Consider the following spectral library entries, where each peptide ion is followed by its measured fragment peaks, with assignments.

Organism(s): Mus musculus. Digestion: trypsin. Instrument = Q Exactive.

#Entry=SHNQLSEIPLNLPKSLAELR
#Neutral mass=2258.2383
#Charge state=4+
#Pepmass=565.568
m/z | height | assignment
183.149 | 0.03 | int(IP-CO)
211.144 | 0.03 | int(IP)
225.098 | 0.02 | b2
288.203 | 0.04 | y2
325.187 | 0.11 | int(PLN)
339.141 | 0.01 | b3
349.151 | 0.02 | 
366.196 | 0.02 | 
396.225 | 0.01 | 
399.211 | 0.03 | 
407.267 | 0.01 | 
410.275 | 0.04 | 
438.272 | 0.03 | int(IPLN)
448.220 | 0.01 | 
457.279 | 0.04 | y8(2+)
467.199 | 0.09 | b4
467.258 | 0.01 | 
488.282 | 0.03 | y4
514.239 | 0.06 | 
548.302 | 0.01 | 
571.343 | 0.03 | 
580.288 | 0.06 | b5
601.371 | 0.02 | y5
626.349 | 0.02 | int(PKSLAE)
627.315 | 0.02 | 
649.307 | 0.05 | b6-H2O
653.382 | 0.02 | 
664.413 | 0.06 | 
667.314 | 0.03 | b6
675.910 | 0.50 | y12(2+)
688.395 | 0.14 | y6
696.414 | 0.04 | 
724.413 | 0.09 | 
735.440 | 0.04 | 
736.407 | 0.02 | 
758.371 | 0.02 | 
778.344 | 0.15 | b7-H2O
787.480 | 0.03 | 
796.357 | 0.19 | b7
803.468 | 0.02 | 
816.488 | 0.04 | y7
849.493 | 0.03 | 
896.517 | 0.05 | y8-NH3
913.547 | 1.00 | y8
934.542 | 0.03 | 
1026.630 | 0.17 | y9
1033.621 | 0.06 | 
1124.648 | 0.04 | 
1140.679 | 0.22 | y10
1350.813 | 0.05 | y12
1684.931 | 0.07 | 
2043.816 | 0.09 | 
//
Probability correct: 99%